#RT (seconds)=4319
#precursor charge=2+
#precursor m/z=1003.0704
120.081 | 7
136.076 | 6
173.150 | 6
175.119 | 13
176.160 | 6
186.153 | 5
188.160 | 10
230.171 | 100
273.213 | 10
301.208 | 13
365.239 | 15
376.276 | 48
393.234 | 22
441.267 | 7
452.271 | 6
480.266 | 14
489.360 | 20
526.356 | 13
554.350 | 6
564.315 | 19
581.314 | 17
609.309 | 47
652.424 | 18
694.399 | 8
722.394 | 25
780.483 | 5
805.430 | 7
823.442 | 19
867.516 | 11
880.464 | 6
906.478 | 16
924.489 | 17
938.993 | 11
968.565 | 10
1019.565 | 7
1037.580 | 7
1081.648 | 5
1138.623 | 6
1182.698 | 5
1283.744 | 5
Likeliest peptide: [TMT6plex]-YSELTTLTSQYIK[TMT6plex]
Match confidence: near certain
PTMs: a TMT 6/10/11-plex tag on the N-terminus and a TMT 6/10/11-plex tag on K13
Molecular formula: C86[13C]8H151N17[15N]2O28
Error: +3.9 ppm
Bond coverage: 12 of 12
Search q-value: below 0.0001
Protein: Plectin (Plec, Q9QXS1)
Species: Mus musculus
Precursor neutral mass: 2004.126 Da
Stretches of unproven order: none
Fragment annotation: {"136.08": "imm. Y", "230.17": "tag ion", "365.24": "a1", "376.28": "y1", "393.23": "b1", "452.27": "a2", "480.27": "b2", "489.36": "y2", "581.31": "a3", "609.31": "b3", "652.42": "y3", "694.40": "a4", "722.39": "b4", "780.48": "y4", "805.43": "b5-H2O", "823.44": "b5", "867.52": "y5", "906.48": "b6-H2O", "924.49": "b6", "968.57": "y6", "1019.57": "b7-H2O", "1037.58": "b7", "1081.65": "y7", "1138.62": "b8", "1182.70": "y8", "1283.74": "y9"}

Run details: The sample derives from Mus musculus. Gastrocnemius or tibialis anterior lysed in SDC, trypsin digested, TMT 10-plex labeled, high-pH fractionated into 12 fractions; nanoLC (EASY-nLC 1000, C18, 90 min gradient) on Q Exactive HF, HCD. Peptides were generated by digestion with trypsin. Measured on Q Exactive HF.